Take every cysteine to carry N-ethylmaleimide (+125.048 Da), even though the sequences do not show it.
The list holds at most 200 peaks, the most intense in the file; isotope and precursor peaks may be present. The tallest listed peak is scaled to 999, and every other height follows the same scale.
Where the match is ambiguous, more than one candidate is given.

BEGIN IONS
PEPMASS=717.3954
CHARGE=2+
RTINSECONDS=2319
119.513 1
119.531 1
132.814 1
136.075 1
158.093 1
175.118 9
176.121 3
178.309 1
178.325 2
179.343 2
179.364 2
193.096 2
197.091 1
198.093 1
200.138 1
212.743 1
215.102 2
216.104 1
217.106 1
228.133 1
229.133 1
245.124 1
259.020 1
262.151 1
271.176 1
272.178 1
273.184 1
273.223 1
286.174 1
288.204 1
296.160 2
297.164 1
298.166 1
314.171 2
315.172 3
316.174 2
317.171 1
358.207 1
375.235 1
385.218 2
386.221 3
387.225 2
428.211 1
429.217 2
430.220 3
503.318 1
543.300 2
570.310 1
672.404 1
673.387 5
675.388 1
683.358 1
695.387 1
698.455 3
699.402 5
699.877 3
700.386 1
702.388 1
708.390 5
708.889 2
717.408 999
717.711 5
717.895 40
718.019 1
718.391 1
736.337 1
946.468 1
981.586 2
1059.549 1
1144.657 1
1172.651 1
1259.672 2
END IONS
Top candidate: GYGGTGSRPLIISR
Conf.: high
Modifications: none | Chemical formula: C62H104N20O19 | Theoretical neutral mass: 1432.7787 Da | Precursor error: -1.7 ppm | Share of listed intensity explained: 3% | Cleavages seen: 5 of 13 | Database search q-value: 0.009 | Precursor neutral mass: 1432.776 Da | Residues whose order the peaks leave open: G1-R8, P9-L10
Marked peaks:
- y1, 175.118
- y2, 262.151
- y3, 375.235
- y6, 698.455
- b8, 736.337
- b10, 946.468
- b11, 1059.549
- b12, 1172.651
- b13, 1259.672
- y1-NH3, 158.093
- y2-NH3, 245.124
- y3-NH3, 358.207
- y9-NH3, 981.586
- a2, 193.096
- precursor-H2O^2, 708.390
- imm(Y), 136.075
- y1 13C, 176.121
- precursor-H2O^2 13C, 708.889

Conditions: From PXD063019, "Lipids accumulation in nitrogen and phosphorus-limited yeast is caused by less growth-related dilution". Species in the dataset: Yarrowia lipolytica and Rhodotorula toruloides. Experimental condition: strain: IFO0880; material: cells; method: label-free data-dependent acquisition, Orbitrap Fusion Lumos. Proteolysis: trypsin. Fragmentation method: HCD.